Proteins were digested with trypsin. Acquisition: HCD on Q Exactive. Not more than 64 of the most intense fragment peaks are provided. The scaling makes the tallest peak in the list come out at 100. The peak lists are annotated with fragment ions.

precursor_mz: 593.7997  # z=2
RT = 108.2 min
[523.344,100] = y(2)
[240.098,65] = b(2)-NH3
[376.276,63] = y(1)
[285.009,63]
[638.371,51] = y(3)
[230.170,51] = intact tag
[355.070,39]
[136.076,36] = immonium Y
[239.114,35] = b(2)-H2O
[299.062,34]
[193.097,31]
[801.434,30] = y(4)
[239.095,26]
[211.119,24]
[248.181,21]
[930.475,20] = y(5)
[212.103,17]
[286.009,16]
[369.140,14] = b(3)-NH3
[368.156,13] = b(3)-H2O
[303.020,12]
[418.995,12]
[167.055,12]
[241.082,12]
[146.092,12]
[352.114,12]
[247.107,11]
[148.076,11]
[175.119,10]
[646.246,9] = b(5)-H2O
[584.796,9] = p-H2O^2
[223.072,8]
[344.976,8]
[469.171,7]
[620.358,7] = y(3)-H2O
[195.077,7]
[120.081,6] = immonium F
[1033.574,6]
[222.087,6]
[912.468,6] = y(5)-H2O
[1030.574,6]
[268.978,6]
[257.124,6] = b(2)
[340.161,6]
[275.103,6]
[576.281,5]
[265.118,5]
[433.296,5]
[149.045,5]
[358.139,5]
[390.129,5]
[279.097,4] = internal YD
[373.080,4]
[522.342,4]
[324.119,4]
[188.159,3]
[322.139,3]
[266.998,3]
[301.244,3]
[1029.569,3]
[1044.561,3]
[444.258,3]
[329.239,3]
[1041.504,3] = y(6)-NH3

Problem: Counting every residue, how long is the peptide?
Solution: The peptide has 7 residues.

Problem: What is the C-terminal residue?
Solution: Lysine, written K.

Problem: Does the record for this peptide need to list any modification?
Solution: Yes. Present: a TMT 6/10/11-plex tag on K7.

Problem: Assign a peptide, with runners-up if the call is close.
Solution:
  QQEYDFK(+229.16) (99%)

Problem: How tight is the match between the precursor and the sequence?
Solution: Theory gives m/z 593.8007; the error is then -1.7 ppm.

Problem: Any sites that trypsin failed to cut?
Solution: Count: 0.